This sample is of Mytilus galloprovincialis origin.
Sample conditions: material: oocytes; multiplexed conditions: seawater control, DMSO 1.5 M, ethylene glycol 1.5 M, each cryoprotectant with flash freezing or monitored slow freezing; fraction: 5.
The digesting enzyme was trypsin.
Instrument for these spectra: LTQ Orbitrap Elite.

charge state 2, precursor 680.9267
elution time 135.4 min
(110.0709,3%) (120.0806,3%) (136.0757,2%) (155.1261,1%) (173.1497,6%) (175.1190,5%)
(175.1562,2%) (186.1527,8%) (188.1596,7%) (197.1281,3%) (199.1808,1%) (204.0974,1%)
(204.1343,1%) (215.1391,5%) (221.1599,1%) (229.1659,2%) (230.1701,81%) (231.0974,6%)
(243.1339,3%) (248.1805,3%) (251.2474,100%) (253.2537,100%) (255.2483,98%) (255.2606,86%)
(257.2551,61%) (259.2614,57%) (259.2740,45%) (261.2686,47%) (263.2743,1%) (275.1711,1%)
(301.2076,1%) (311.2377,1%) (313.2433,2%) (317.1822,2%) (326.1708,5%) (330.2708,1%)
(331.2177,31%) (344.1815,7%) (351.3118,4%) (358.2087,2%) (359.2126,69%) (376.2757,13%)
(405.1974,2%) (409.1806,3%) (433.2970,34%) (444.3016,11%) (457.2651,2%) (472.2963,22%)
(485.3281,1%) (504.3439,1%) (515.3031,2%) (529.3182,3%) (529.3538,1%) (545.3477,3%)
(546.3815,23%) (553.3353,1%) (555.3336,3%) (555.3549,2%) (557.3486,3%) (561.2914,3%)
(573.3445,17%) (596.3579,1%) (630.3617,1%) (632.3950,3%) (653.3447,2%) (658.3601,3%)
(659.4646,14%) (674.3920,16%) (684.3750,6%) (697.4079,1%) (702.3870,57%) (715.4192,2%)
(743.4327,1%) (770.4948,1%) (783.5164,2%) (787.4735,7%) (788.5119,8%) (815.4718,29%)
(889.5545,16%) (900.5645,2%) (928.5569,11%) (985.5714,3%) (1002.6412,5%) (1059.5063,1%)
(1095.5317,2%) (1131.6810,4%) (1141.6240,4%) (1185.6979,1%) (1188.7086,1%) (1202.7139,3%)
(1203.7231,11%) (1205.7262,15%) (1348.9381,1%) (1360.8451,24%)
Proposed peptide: [+229.1629]-EITELLGK[+229.1629] (secure, 99%)
Formula: C56[13C]8H111N11[15N]2O18
Theoretical neutral mass: 1359.8379 Da
Precursor error: +0.7 ppm
Explained intensity: 41%
Bond coverage: 7 of 7
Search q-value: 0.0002
Protein: Hemicentin (MGAL_10B080493, A0A8B6D6P0)
Protein positions: 1623-1630
Neutral mass: 1359.839 Da
Peak annotations:
  230.1701 cleaved tag
  359.2126 b1
  702.3870 b4
  433.2970 y2
  331.2177 a1
  815.4718 b5
  1360.8451 parent
  546.3815 y3
  472.2963 b2
  573.3445 b3
  674.3920 a4
  889.5545 y6
  659.4646 y4
  376.2757 y1
  928.5569 b6
  444.3016 a2
  788.5119 y5
  344.1815 internal-ITE
  787.4735 a5
  684.3750 b4-18
  1002.6412 y7
  326.1708 internal-ITE-18
  985.5714 b7
  545.3477 a3
  555.3336 b3-18
  900.5645 a6
  457.2651 internal-ITEL
  529.3538 y3-17
  770.4948 y5-18